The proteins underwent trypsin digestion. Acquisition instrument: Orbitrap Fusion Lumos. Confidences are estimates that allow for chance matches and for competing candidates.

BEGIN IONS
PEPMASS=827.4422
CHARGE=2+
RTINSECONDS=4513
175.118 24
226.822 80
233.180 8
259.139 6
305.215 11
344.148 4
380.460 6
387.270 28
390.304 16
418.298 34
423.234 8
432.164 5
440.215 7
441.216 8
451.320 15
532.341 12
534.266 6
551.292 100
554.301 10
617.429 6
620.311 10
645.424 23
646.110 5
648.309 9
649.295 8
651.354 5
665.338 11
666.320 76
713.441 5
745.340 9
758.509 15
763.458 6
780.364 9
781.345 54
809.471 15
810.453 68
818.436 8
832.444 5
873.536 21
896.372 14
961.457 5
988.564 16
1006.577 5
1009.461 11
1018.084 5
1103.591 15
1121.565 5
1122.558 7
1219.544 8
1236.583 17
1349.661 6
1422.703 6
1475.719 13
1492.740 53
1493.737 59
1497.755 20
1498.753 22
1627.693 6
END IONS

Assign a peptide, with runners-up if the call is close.
[+304.2071]-INLLDDN[+0.9840]QFTR
Estimated confidence: 0.99

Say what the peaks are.
175.118 is y1, 423.234 is y3, 551.292 is y4, 666.320 is y5, 781.345 is y6, 896.372 is y7, 1009.461 is y8, 1236.583 is y10, 418.298 is b1, 532.341 is b2, 645.424 is b3, 758.509 is b4, 873.536 is b5, 988.564 is b6, 1103.591 is b7, 259.139 is y2-NH3, 534.266 is y4-NH3, 648.309 is y5-H2O, 649.295 is y5-NH3, 390.304 is a1, 617.429 is a3, 818.436 is precursor-H2O^2+, 305.215 is tag ion

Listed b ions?
b1, b2, b3, b4, b5, b6 and b7.

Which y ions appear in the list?
y1, y3, y4, y5, y6, y7, y8 and y10.